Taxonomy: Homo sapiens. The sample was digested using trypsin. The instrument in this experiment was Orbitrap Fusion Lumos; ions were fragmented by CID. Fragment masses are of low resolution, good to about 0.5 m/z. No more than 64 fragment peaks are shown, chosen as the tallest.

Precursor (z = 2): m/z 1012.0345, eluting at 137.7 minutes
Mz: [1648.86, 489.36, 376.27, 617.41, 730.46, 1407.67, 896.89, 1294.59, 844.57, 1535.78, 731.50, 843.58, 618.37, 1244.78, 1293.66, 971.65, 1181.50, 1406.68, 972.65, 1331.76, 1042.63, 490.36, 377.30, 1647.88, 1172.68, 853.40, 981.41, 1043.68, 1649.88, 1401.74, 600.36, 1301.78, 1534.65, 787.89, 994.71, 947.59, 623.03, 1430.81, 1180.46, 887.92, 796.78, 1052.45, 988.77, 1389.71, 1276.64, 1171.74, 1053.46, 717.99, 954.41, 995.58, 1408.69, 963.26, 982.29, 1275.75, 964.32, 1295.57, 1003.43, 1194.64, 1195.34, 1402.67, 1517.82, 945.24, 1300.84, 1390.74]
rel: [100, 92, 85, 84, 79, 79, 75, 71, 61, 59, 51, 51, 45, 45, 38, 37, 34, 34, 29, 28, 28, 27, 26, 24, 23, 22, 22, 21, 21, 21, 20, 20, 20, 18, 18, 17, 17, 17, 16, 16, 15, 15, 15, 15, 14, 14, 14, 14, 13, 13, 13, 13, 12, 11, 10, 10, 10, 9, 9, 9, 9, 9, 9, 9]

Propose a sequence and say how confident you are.
VDMTFEEEAQLLQLK[TMT6plex]
ID confidence: 99%

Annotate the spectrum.
* 489.36 = y2
* 376.27 = y1
* 617.41 = y3
* 730.46 = y4
* 843.58 = y5
* 618.37 = y3 M+1
* 1293.66 = b11
* 971.65 = y6
* 1406.68 = b12
* 972.65 = y6 M+1
* 1042.63 = y7
* 490.36 = y2 M+1
* 377.30 = y1 M+1
* 1647.88 = b14
* 981.41 = b8
* 1043.68 = y7 M+1
* 600.36 = y3-NH3
* 1534.65 = b13
* 1180.46 = b10
* 1052.45 = b9
* 1389.71 = b12-NH3
* 1276.64 = b11-NH3
* 1171.74 = y8
* 982.29 = b8 M+1
* 1300.84 = y9
* 1390.74 = b12-NH3 M+1

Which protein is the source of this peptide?
Peptidyl-prolyl cis-trans isomerase FKBP8 (FKBP8, Q14318), residues 257 to 271.

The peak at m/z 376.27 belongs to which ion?
The ion y1 gives the peak at m/z 376.27; it corresponds to the last residue (K), charge 1+.